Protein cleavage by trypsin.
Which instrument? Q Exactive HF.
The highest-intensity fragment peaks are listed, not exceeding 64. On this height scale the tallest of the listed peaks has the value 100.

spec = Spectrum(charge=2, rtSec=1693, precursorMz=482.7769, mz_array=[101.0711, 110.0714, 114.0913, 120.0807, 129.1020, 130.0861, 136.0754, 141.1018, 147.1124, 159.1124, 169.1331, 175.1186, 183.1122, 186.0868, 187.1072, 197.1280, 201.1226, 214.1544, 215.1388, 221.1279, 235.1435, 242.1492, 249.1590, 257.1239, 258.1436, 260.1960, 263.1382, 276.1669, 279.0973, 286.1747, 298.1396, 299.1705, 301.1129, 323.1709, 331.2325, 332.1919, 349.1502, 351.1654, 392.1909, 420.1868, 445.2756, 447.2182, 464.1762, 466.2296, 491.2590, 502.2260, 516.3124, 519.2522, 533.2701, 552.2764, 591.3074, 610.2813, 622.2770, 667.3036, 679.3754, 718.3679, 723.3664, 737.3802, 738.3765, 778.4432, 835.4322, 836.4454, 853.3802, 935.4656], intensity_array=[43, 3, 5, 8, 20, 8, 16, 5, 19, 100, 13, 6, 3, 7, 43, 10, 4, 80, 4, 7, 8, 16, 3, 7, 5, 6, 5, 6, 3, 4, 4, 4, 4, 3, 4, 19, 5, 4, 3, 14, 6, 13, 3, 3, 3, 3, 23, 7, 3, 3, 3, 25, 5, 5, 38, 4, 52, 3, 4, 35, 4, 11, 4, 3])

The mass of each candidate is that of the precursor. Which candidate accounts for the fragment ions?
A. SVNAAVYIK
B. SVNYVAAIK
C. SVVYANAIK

Final answer: C, SVVYANAIK. Matched b and y ions stand at 4 for A, 5 for B and 9 for C.

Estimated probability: 99%
Fragment matches: {"129.1020": "y1-H2O", "130.0861": "y1-NH3", "136.0754": "imm Y", "147.1124": "y1", "159.1124": "a2", "187.1072": "b2", "257.1239": "ANA internal", "260.1960": "y2", "286.1747": "b3", "299.1705": "NAI internal", "331.2325": "y3", "349.1502": "YAN internal", "420.1868": "YANA internal", "445.2756": "y4", "516.3124": "y5", "679.3754": "y6", "778.4432": "y7"}